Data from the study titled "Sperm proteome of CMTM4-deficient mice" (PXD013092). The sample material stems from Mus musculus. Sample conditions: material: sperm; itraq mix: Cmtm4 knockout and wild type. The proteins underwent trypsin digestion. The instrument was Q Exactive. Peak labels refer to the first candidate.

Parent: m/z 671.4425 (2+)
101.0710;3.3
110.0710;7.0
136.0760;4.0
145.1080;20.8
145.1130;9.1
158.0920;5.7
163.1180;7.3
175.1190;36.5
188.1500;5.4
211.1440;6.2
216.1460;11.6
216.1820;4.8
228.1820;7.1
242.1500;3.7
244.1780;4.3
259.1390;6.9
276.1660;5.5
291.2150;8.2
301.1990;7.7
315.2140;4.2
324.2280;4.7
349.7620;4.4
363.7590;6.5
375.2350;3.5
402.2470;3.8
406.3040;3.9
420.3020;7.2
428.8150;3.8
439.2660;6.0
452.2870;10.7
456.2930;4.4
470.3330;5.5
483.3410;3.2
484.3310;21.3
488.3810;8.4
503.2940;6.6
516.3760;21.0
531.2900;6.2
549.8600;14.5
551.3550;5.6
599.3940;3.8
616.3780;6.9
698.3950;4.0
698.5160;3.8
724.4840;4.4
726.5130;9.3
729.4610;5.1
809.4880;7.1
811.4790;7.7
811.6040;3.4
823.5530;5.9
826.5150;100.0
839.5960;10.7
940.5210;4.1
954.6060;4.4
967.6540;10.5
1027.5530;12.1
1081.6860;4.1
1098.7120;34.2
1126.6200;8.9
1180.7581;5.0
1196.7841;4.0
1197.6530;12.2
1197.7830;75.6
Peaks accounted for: y1 (175.1190); y2 (276.1660); y3 (375.2350); y4 (503.2940); y5 (616.3780); y6 (729.4610); y7 (826.5150); y8 (1098.7120); y8^2 (549.8600); b1 (244.1780); b2 (516.3760); b4 (726.5130); b4^2 (363.7590); b5 (839.5960); b5^2 (420.3020); b6 (967.6540); b6^2 (484.3310); y1-NH3 (158.0920); y2-NH3 (259.1390); y7-NH3 (809.4880); y8-NH3 (1081.6860); a1 (216.1820); a2 (488.3810); a4 (698.5160); a5 (811.6040); internal-PL (211.1440); internal-LQ (242.1500); internal-PLL (324.2280); internal-PLLQ (452.2870); internal-K(+144.10)PL (483.3410); internal-PLLQV (551.3550); imm(Q) (101.0710); whole tag (145.1080)
Interpretation: (+144.10)-VK(+144.10)PLLQVTR
Confidence in the match: 99%
Runners-up: none close
Molecular formula: C56[13C]6H112N16[15N]2O14
Theoretical neutral mass: 1340.8747 Da
Error: -3.2 ppm
Matched intensity: 61%
Backbone bonds with an ion: 8 of 8
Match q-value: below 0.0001
Precursor neutral mass: 1340.870 Da